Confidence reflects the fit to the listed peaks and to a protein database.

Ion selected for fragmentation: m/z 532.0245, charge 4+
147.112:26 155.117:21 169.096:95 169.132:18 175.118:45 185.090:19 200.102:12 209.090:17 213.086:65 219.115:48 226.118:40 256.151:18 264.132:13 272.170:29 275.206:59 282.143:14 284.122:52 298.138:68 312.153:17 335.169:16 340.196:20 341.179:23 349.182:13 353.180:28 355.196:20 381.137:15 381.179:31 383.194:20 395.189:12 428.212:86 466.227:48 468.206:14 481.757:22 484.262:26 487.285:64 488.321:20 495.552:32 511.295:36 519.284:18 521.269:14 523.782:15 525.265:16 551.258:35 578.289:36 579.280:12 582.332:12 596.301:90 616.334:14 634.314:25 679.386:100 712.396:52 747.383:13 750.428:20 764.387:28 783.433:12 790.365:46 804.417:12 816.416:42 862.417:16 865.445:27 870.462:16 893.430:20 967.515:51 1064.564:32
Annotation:
147.11,y1
264.13,int. PPS-H2O
275.21,y2
282.14,int. PPS
284.12,int. DPA
298.14,int. PAE
341.18,int. PDK
353.18,int. APPS
395.19,int. PAEP
428.21,b4
466.23,int. PAPAE
484.26,y9^2+
487.29,y4
521.27,int. PAPPSA
523.78,y10-H2O^2+
525.27,b5
578.29,b6-H2O
579.28,b6-NH3
596.30,b6
712.40,y6
764.39,b8
783.43,y7
870.46,y8
893.43,b9
967.52,y9
1064.56,y10
Rank 1: KSPDPAPAEPAPPSAPQPDKK [0.99]
Cleavages seen: 13 of 20
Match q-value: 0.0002
Organism: Nitrospira moscoviensis
Neutral mass: 2124.069 Da
Order not shown by the fragments: K1-D4, P7-A8, P10-A11, P16-Q17, P18-D19

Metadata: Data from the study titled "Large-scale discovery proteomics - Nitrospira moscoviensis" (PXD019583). Sample species: Nitrospira moscoviensis. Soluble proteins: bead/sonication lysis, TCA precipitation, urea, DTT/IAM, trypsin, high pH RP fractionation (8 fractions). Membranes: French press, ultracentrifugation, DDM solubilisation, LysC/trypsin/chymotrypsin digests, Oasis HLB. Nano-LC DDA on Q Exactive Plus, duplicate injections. The sample: run type: fraction series; strain: M-1; genome: NZ_CP011801.1; material: cells; medium: NOB mineral salts medium with nitrite; setting: membrane bioreactor, steady state; extract: soluble protein fraction, high pH reversed-phase fractionated; fraction: high pH fraction 2. Digestion enzyme: trypsin.